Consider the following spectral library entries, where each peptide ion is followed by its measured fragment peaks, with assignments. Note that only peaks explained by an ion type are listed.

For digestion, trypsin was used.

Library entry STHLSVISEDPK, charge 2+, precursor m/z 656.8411
110.071[31.4] imm(H)
244.166[100.0] y2
251.150[10.8] internal HL
308.136[11.3] b3-H2O
326.146[37.5] b3
332.108[2.8] internal SED
359.193[4.6] y3
439.229[16.3] b4
445.194[4.8] internal ISED
508.253[7.3] b5-H2O
526.263[11.4] b5
575.267[9.2] y5
607.320[17.6] b6-H2O
625.333[9.2] b6
688.352[9.5] y6
720.407[2.4] b7-H2O
738.419[8.6] b7
787.423[8.2] y7
874.453[43.5] y8
987.537[26.8] y9
1051.505[3.7] b10-H2O
1069.516[18.1] b10
1106.578[2.4] y10-H2O
1124.599[20.6] y10
Confidence in the match: almost certain, 99%

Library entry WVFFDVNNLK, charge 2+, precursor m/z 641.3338
120.081[33.4] imm(F)
147.112[4.5] y1
159.091[40.1] imm(W)
219.149[1.5] internal VF-CO
229.093[4.0] internal NN
247.145[1.8] internal VF
258.160[100.0] a2
267.149[6.2] internal FF-CO
286.155[27.1] b2
295.143[2.9] internal FF
342.178[2.3] internal NNL
357.212[2.4] y3-NH3
374.240[9.2] y3
410.172[9.8] internal FFD
471.255[6.7] y4-NH3
488.284[15.2] y4
509.237[3.3] internal VFFD
587.353[16.8] y5
702.379[24.0] y6
832.414[5.6] y7-NH3
849.444[32.6] y7
979.484[9.2] y8-NH3
996.514[78.9] y8
1095.580[16.9] y9
Confidence in the match: almost certain, 99%

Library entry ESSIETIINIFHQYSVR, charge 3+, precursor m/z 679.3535
102.055[12.8] a1
110.071[12.7] imm(H)
120.079[30.6] imm(F)
136.075[14.4] imm(Y)
189.086[10.6] a2
215.138[15.9] internal TI
217.080[6.7] b2
228.135[18.5] internal IN
231.096[8.0] internal ET
286.106[21.2] b3-H2O
304.114[6.5] b3
326.171[18.4] internal IET-H2O
344.183[11.7] internal IET
399.185[9.7] b4-H2O
516.216[8.5] internal HQYS
524.283[13.1] y4
652.340[28.2] y5
789.400[55.2] y6
936.468[96.2] y7
1049.552[31.1] y8
1146.575[7.3] y9-NH3
1163.597[100.0] y9
1276.679[36.2] y10
1389.766[18.9] y11
1490.817[19.9] y12
1601.841[13.4] y13-H2O
1619.858[19.1] y13
Confidence in the match: almost certain, 99%

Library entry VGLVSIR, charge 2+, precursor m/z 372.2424
157.108[14.7] y1-H2O
173.130[3.2] internal SI-CO
175.119[13.0] y1
201.122[3.3] internal SI
375.235[28.0] y3
474.304[38.6] y4
587.392[23.2] y5
644.409[100.0] y6
Confidence in the match: almost certain, 99%

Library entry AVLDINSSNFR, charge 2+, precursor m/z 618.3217
120.081[23.5] imm(F)
143.115[79.5] a2
171.110[56.5] b2
201.122[12.6] internal LD-CO
229.116[13.9] internal LD
342.202[8.9] internal LDI
399.223[19.8] b4
523.261[11.7] y4
533.270[5.5] y9++
610.294[33.0] y5
707.314[11.3] y6-NH3
724.337[100.0] y6
837.422[61.1] y7
952.448[99.6] y8
1065.531[80.6] y9
Confidence in the match: almost certain, 99%